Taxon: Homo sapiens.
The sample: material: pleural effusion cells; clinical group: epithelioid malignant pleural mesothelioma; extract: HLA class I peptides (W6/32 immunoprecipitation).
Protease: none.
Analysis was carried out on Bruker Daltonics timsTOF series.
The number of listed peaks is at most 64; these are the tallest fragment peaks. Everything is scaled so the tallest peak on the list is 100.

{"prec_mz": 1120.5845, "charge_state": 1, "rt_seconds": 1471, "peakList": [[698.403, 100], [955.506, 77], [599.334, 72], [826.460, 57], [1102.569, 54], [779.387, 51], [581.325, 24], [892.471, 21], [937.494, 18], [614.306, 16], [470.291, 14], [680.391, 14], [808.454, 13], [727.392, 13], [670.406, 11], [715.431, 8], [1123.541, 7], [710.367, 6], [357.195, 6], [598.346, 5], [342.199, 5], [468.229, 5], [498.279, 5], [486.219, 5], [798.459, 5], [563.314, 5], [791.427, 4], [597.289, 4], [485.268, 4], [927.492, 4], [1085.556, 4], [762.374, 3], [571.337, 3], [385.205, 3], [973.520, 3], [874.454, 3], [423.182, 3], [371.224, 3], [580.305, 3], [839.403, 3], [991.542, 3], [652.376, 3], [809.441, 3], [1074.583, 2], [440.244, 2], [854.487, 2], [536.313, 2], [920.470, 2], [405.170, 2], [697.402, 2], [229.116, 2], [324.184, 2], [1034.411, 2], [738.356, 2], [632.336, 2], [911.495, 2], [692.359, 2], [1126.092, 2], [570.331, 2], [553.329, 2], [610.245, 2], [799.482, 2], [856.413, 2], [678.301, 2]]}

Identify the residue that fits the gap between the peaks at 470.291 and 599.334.
Gap 129.043: glutamate (E), residue mass 129.043.

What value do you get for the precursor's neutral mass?
In daltons, 1119.577, from (m/z − 1.00728) × 1.

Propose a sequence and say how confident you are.
EVIKEVQEF
ID confidence: 99%

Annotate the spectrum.
698.403 b6
955.506 b8
599.334 b5
826.460 b7
1102.569 precursor-H2O
779.387 y6
581.325 b5-H2O
892.471 y7
937.494 b8-H2O
470.291 b4
680.391 b6-H2O
808.454 b7-H2O
670.406 a6
342.199 b3
486.219 EVQE internal
798.459 a7
485.268 KEVQ internal
571.337 a5
973.520 y8-H2O
874.454 y7-H2O
423.182 y3
371.224 IKE internal
991.542 y8
809.441 b7-NH3
405.170 y3-H2O
229.116 b2

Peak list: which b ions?
b2, b3, b4, b5, b6, b7 and b8.